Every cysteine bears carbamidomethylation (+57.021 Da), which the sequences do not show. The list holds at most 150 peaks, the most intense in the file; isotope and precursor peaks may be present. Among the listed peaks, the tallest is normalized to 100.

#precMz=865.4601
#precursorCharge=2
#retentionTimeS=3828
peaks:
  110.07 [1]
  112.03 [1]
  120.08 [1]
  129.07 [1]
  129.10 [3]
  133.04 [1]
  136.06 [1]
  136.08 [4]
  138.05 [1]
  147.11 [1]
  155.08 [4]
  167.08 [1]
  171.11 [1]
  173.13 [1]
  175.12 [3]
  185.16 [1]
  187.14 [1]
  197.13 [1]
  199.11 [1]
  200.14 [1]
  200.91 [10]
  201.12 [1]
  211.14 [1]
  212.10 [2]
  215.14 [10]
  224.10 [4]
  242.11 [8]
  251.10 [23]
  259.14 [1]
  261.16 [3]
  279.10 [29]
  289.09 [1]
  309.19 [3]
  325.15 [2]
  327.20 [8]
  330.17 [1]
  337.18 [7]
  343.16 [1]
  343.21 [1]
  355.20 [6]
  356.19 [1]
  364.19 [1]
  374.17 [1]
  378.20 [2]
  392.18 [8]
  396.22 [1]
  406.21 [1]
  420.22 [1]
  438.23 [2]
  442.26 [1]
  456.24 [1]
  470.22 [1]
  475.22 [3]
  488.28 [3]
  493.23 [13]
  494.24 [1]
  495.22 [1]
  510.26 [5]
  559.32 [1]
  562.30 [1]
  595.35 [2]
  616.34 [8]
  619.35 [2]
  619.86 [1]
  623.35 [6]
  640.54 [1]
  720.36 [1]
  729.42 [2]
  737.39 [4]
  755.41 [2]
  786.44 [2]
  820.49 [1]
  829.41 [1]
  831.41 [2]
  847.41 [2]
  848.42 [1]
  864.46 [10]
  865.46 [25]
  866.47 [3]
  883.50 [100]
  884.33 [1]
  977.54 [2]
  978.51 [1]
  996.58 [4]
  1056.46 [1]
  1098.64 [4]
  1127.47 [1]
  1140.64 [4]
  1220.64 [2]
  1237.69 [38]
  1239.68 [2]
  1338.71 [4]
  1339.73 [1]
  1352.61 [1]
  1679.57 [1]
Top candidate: DYITPGSIPGLGANINK, probability 99%
Modified residues: none | Formula: C77H124N20O25 | Calculated monoisotopic mass: 1728.9046 Da | Error: +0.6 ppm | Bonds covered: 13 of 16 | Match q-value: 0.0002 | Protein match: Sodium/potassium-transporting ATPase subunit beta-2 (410905, A0A7M7H2X0) | Location: 137-153 | Protein's organism: Apis mellifera | Residues whose order the peaks leave open: D1-Y2, G6-S7, N14-I15
Annotation:
  883.50 y9+
  1237.69 y13+
  279.10 b2+
  251.10 a2+
  493.23 b4+
  215.14 int(IT)
  392.18 b3+
  616.34 y6+
  242.11 int(PGS)
  355.20 int(PGSI)
  510.26 int(PGLGAN)
  996.58 y10+
  224.10 int(PGS-H2O)
  136.08 imm(Y)
  1140.64 y12+
  155.08 int(PG)
  475.22 b4-H2O+
  488.28 y4+
  261.16 y2+
  129.10 y1-H2O+
  847.41 b8+
  619.35 y13++
  786.44 y8+
  729.42 y7+
  378.20 int(YIT)
  197.13 int(IT-H2O)
  147.11 y1+
  173.13 int(SI-CO)
  187.14 int(IT-CO)
  201.12 int(SI)
  829.41 b8-H2O+
  396.22 int(PGLGA)
  199.11 int(TP)
  343.16 int(TPGS)
  559.32 y5+
  211.14 int(IP)
  171.11 int(GL)
  364.19 a3+
  442.26 y9++
  374.17 b3-H2O+
  129.07 int(GA)
  356.19 int(LGAN)
  494.24 b4+ 13C

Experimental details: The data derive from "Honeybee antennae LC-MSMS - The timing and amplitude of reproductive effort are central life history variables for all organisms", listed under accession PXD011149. Taxon: Apis mellifera. The peptides come from proteins digested with trypsin. Mass spectrometer used: Q Exactive.